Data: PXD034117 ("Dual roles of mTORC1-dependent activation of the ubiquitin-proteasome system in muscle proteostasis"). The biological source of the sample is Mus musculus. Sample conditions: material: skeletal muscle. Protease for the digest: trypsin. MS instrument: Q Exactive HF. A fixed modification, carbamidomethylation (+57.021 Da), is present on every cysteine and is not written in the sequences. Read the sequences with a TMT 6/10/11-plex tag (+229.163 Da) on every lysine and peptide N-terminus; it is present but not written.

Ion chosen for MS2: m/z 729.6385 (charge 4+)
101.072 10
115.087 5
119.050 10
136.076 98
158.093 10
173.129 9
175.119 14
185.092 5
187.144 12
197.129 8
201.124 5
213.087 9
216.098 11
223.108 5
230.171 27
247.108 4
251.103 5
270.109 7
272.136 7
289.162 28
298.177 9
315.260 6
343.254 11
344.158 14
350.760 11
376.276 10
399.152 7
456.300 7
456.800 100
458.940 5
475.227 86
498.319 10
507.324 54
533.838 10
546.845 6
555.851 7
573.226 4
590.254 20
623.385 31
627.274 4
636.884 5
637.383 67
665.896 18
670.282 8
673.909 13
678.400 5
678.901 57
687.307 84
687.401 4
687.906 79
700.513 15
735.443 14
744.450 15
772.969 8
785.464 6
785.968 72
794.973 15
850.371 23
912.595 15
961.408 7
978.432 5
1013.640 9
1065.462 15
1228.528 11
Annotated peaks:
mz,ion
175.119,y1
289.162,y3
475.227,y5
590.254,y6
687.307,y7
344.158,y7(2+)
850.371,y8
978.432,y9
1065.462,y10
1228.528,y11
343.254,b1
700.513,b2
350.760,b2(2+)
912.595,b4
456.800,b4(2+)
1013.640,b5
507.324,b5(2+)
555.851,b6(2+)
637.383,b7(2+)
687.906,b8(2+)
744.450,b9(2+)
794.973,b10(2+)
158.093,y1-NH3
272.136,y3-NH3
573.226,y6-NH3
670.282,y7-NH3
961.408,y9-NH3
498.319,b5-H2O(2+)
546.845,b6-H2O(2+)
678.901,b8-H2O(2+)
735.443,b9-H2O(2+)
785.968,b10-H2O(2+)
315.260,a1
173.129,internal TV-CO
185.092,internal PD-CO
201.124,internal TV
213.087,internal PD
216.098,internal SQ
223.108,internal YS-CO
251.103,internal YS
270.109,internal PDG
399.152,internal PDGE
101.072,imm Q
136.076,imm Y
230.171,tag ion
Proposed peptides:
1. LKPDTPYTITVYSQYPDGEGGR [0.99]
Mods: only the fixed ones
Elemental formula: C126[13C]8H205N29[15N]2O41
Calculated mass: 2914.5118 Da
Error: +4.5 ppm
Bond coverage: 18 of 21
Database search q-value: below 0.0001
From protein: Collagen alpha-1(XII) chain (Col12a1, Q60847)
Residues: 1815-1836
Species: Mus musculus
Precursor neutral mass: 2914.525 Da
Residues whose order the peaks leave open: P3-D4, G18-E19